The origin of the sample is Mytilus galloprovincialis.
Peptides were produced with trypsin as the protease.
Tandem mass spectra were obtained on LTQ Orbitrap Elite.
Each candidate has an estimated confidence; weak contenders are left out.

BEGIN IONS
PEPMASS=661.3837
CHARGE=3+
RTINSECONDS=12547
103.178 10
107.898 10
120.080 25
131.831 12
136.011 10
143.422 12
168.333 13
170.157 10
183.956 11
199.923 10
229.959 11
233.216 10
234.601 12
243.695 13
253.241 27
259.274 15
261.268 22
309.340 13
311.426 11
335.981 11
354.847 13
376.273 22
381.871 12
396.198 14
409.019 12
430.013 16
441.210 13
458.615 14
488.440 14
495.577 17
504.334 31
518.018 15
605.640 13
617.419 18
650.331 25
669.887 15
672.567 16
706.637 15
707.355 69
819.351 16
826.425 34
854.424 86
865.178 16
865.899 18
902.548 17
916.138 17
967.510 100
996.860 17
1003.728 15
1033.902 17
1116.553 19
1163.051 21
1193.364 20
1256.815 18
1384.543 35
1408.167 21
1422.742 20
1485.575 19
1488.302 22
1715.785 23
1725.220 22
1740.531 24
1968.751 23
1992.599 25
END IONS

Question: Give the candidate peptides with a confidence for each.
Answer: (tmt)-DFASGFLIGEVLQK(tmt)
Assignment confidence: 99%

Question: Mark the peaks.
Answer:
y1: 376.273
y2: 504.334
y3: 617.419
y6: 902.548
b4: 650.331
b5: 707.355
b6: 854.424
b7: 967.510
a6: 826.425
immonium F: 120.080

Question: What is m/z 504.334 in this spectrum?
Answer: Peak at m/z 504.334, assigned y2: the last 2 residues (QK), charge 1+.